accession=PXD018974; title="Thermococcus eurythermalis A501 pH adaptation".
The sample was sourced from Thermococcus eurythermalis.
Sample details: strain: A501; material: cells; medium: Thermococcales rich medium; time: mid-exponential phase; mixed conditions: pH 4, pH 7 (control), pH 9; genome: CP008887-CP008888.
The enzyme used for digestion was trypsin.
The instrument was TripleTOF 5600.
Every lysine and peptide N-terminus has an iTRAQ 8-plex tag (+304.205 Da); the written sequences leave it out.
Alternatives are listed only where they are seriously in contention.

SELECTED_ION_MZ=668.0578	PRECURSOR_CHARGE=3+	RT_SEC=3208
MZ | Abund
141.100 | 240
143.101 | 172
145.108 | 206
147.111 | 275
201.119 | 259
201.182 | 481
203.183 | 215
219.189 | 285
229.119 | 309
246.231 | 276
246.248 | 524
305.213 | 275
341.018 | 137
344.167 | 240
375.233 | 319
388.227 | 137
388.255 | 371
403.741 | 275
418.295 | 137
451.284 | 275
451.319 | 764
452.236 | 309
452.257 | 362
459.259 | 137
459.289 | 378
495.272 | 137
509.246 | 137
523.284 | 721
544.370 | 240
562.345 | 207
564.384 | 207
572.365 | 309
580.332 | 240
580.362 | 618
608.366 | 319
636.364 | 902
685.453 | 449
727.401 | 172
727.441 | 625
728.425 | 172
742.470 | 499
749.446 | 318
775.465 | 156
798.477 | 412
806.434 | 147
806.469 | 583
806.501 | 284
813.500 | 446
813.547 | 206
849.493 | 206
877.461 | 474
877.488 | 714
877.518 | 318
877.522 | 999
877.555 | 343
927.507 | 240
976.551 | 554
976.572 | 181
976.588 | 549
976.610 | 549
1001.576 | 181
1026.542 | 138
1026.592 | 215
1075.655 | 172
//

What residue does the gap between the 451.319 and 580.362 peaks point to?
The residue mass of glutamate (E) is 129.043, which matches the gap of 129.043.

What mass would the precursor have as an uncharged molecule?
The neutral mass is 2001.152 Da, from (m/z − 1.00728) × 3.

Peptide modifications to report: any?
Affirmative: oxidation on M1.

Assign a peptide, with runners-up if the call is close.
M[Oxidation]AIIGAVVEAFEK - strong, 90%

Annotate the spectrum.
636.364 b3, 451.319 y1, 523.284 b2, 727.441 y3, 580.362 y2, 806.469 b5, 976.588 b7, 742.470 b5-CH4SO, 685.453 b4-CH4SO, 798.477 y4, 459.289 b2-CH4SO, 452.257 b1, 608.366 a3, 749.446 b4, 877.518 b6, 572.365 b3-CH4SO, 305.213 tag ion, 927.507 y5, 1026.592 y6, 562.345 y2-H2O, 1001.576 precursor 2+, 1075.655 b8, 495.272 a2

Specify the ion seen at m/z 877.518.
Ion: b6. m/z: 877.518. Corresponds to the first 6 residues (MAIIGA), charge 1+.

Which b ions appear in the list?
b1, b2, b3, b4, b5, b6, b7 and b8.

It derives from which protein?
Molybdopterin adenylyltransferase (TEU_09180, A0A097QVI5), residues 60 to 72.

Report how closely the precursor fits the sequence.
The m/z should be 668.0549 in theory, so the error is +4.3 ppm.